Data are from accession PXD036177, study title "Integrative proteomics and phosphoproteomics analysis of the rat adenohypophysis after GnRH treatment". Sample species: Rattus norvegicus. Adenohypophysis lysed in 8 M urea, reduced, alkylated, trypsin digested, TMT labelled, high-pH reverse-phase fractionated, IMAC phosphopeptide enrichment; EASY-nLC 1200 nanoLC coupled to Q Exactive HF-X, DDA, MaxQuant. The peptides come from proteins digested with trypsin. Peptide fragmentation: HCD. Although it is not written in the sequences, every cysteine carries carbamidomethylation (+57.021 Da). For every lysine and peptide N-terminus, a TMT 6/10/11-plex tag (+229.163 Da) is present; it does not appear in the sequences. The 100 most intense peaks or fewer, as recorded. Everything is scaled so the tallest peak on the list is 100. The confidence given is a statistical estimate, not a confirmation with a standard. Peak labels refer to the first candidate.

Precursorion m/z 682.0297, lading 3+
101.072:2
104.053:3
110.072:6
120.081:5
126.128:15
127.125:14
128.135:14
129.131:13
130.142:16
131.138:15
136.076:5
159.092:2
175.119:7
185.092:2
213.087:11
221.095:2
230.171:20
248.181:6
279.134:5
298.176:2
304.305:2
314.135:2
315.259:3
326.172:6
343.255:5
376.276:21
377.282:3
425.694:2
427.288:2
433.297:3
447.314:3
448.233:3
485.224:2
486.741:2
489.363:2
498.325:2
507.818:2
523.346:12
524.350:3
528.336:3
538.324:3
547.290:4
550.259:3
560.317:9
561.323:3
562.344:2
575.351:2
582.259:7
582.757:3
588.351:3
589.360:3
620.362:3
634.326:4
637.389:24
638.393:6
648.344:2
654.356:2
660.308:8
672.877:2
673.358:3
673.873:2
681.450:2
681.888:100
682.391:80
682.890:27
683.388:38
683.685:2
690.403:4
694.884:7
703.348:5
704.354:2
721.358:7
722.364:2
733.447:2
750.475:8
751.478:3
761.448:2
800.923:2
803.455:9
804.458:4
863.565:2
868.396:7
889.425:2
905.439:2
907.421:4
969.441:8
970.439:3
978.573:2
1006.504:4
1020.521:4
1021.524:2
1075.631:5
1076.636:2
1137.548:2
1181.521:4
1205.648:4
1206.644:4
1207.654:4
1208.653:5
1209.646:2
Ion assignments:
- 376.276: y1 +K
- 523.346: y2 +F
- 637.389: y3 +N
- 750.475: y4 +L
- 863.565: y5 +L
- 978.573: y6 +D
- 1075.631: y7 +P
- 538.324: y7 2+
- 547.290: b3 +STE
- 634.326: b4 +S
- 721.358: b5 +S
- 868.396: b6 +M(+15.99)
- 969.441: b7 +T
- 1181.521: b9 +PD
- 620.362: y3-NH3
- 733.447: y4-NH3
- 703.348: b5-H2O
- 905.439: b7-CH4SO
- 314.135: int(TPD)
- 326.172: int(PDL)
- 104.053: M immonium
- 120.081: F immonium
- 230.171: tag ion
- 126.128: tag reporter
- 127.125: tag reporter
- 128.135: tag reporter
- 129.131: tag reporter
- 130.142: tag reporter
- 131.138: tag reporter
- 377.282: y1 isotope
- 524.350: y2 isotope
- 638.393: y3 isotope
- 704.354: b5-H2O isotope
- 722.364: b5 isotope
- 751.478: y4 isotope
- 970.439: b7 isotope
- 1076.636: y7 isotope
Leading candidate: STESSM(+15.99)TPDLLNFK
Match confidence: near certain
Could also be: none in contention
Chemical formula: C83[13C]8H148N18[15N]2O30S
Precursor mass error: +3.6 ppm
Explained intensity: 38%
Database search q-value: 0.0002
From protein: Myosin phosphatase Rho-interacting protein (Mprip, Q9ERE6)
Residues: 381-394
Species: Rattus norvegicus